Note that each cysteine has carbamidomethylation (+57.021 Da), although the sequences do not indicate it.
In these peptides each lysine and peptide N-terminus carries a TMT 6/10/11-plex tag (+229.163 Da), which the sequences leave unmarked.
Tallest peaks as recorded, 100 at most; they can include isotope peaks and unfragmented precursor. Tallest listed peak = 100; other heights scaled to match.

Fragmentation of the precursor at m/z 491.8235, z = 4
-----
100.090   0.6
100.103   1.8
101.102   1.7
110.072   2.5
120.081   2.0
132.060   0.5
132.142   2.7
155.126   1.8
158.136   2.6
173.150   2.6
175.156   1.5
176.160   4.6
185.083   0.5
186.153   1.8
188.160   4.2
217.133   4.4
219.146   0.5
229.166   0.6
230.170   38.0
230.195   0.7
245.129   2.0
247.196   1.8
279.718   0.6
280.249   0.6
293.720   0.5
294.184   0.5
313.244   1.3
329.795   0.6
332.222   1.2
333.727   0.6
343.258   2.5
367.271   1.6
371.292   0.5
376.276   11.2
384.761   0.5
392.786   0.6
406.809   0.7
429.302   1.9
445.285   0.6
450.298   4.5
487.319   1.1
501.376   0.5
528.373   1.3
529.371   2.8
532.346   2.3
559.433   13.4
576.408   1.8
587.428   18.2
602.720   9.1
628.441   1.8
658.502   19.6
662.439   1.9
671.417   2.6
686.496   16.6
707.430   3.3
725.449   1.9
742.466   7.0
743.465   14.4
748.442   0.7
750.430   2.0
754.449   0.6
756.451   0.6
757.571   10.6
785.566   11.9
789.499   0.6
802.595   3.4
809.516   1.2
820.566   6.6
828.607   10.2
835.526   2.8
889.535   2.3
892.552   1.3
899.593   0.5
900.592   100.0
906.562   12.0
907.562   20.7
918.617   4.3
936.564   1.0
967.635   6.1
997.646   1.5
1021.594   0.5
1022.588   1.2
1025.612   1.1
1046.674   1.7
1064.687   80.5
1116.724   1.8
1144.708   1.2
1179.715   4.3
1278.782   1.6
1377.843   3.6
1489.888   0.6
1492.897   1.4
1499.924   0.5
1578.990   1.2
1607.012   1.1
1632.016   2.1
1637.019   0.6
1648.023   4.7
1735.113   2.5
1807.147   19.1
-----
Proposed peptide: KVVDPFSKK - 0.99
Modifications: only the fixed ones
Chemical formula: C81[13C]16H162N16[15N]4O21
Calculated monoisotopic mass: 1963.2642 Da
Matched intensity: 64%
Bond coverage: 8 of 8
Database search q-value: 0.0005
From protein: Small ribosomal subunit protein eS1 (RPS3A, P61247)
Location: 20-28
Protein's organism: Homo sapiens
Peak annotations:
mz,ion
120.081,imm. F
217.133,internal PF-CO
230.170,intact tag
245.129,internal PF
367.271,y2++
376.276,y1+
487.319,precursor-H2O++++
559.433,a1+
587.428,b1+
658.502,a2+
686.496,b2+
757.571,a3+
785.566,b3+
820.566,y3+
900.592,b4+
967.635,y4+
997.646,b5+
1046.674,y5-H2O+
1064.687,y5+
1116.724,a6+
1144.708,b6+
1179.715,y6+
1278.782,y7+
1377.843,y8+

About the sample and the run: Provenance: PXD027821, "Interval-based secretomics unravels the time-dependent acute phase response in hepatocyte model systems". Species sampled: Homo sapiens. Recorded for this sample: material: secretome (cell culture supernatant). The proteins were cleaved with trypsin. Instrument used: Q Exactive.